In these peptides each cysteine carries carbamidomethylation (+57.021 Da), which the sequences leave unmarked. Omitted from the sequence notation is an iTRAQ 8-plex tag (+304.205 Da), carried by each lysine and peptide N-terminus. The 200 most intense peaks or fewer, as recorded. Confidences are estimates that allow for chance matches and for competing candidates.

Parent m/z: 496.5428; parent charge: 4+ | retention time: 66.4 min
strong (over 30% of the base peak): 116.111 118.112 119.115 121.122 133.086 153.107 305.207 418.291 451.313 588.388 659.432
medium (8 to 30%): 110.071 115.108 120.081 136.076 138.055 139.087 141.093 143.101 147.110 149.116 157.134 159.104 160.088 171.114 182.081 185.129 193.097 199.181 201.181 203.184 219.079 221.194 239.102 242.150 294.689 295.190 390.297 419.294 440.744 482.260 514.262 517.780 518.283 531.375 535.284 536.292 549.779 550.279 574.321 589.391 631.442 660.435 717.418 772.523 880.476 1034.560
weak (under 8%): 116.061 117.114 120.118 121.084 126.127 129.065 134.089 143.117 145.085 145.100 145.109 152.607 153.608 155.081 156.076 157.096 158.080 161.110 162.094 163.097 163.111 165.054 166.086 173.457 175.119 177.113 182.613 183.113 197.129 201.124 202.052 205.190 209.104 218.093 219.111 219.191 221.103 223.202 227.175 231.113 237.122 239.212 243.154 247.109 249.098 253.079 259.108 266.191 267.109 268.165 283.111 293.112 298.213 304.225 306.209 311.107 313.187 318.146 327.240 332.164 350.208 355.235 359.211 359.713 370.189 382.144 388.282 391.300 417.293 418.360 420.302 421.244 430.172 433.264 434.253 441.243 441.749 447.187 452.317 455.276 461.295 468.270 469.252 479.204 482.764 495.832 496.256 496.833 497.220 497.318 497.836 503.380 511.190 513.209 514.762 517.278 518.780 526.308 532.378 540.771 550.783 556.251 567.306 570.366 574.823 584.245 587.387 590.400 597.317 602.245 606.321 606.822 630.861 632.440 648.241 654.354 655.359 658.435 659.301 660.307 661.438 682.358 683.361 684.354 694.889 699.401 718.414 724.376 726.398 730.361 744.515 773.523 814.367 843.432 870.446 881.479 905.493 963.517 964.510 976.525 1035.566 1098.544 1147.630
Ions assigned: y1+ +K at 451.313; y2+ +H at 588.388; y2++ at 294.689; y3+ +E at 717.418; y3++ at 359.211; y4+ +Y at 880.476; y4++ at 440.744; y5++ +M[Oxidation] at 514.262; y6+ +A at 1098.544; y6++ at 549.779; y7++ +I at 606.321; b1+ +I at 418.291; b2+ +L at 531.375; b4+ +GA at 659.432; b5+ +L at 772.523; y2-H2O+ at 570.366; y3-H2O+ at 699.401; y3-H2O++ at 350.208; y5-CH4SO+ at 963.517; y5-CH4SO++ at 482.260; y6-CH4SO++ at 517.780; y6-H2O++ at 540.771; y7-CH4SO+ at 1147.630; y7-CH4SO++ at 574.321; y7-H2O++ at 597.317; y8-NH3++ at 654.354; a1+ at 390.297; a2+ at 503.380; a4+ at 631.442; int. GA at 129.065; int. LG-CO at 143.117; int. AL-CO at 157.134; int. LG at 171.114; int. AL at 185.129; int. LI-CO at 199.181; int. AM[Oxidation] at 219.079; int. LI at 227.175; int. LGA at 242.150; int. EH-H2O at 249.098; int. EH at 267.109; int. YE at 293.112; int. ALI at 298.213; int. IAM[Oxidation] at 332.164; int. AM[Oxidation]Y at 382.144; int. YEH at 430.172; H immonium at 110.071; Y immonium at 136.076; reporter at 115.108; reporter at 116.111; reporter at 117.114; reporter at 118.112; reporter at 119.115; reporter at 120.118; reporter at 121.122; int. LGA 13C at 243.154; y2++ 13C at 295.190; y3++ 13C at 359.713; a1+ 13C at 391.300; b1+ 13C at 419.294; b1+ 13C2 at 420.302; y4++ 13C at 441.243; y4++ 13C2 at 441.749; y1+ 13C at 452.317; y5-CH4SO++ 13C at 482.764; y5++ 13C at 514.762; y6-CH4SO++ 13C at 518.283; y6-CH4SO++ 13C2 at 518.780; b2+ 13C at 532.378; y6++ 13C at 550.279; y6++ 13C2 at 550.783; y7-CH4SO++ 13C at 574.823; y2+ 13C at 589.391; y7++ 13C at 606.822; a4+ 13C at 632.440; b4+ 13C at 660.435; b4+ 13C2 at 661.438; b5+ 13C at 773.523; y4+ 13C at 881.479
Best match: ILGALIAM[Oxidation]YEHK (99%)
Chemical formula: C77[13C]14H151N21[15N]2O23S
Calculated monoisotopic mass: 1982.1484 Da
Precursor mass error: -3.2 ppm
Explained intensity: 60%
Precursor neutral mass: 1982.142 Da
Termini: one end was not made by the enzyme

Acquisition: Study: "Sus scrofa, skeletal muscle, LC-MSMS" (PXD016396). Species: Sus scrofa domesticus. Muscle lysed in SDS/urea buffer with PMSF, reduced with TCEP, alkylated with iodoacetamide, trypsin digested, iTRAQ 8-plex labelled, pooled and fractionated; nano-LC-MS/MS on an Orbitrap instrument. Sample details: run type: fraction series; strain: Duroc x Landrace x Large White crossbred; material: longissimus dorsi skeletal muscle; multiplexed diets: control (1.31% lysine), lysine deficiency (0.83% lysine), lysine rescue, pooled reference; fraction: 12. Peptides were generated by digestion with trypsin. Mass spectrometer: Orbitrap Fusion. Fragmentation method: HCD.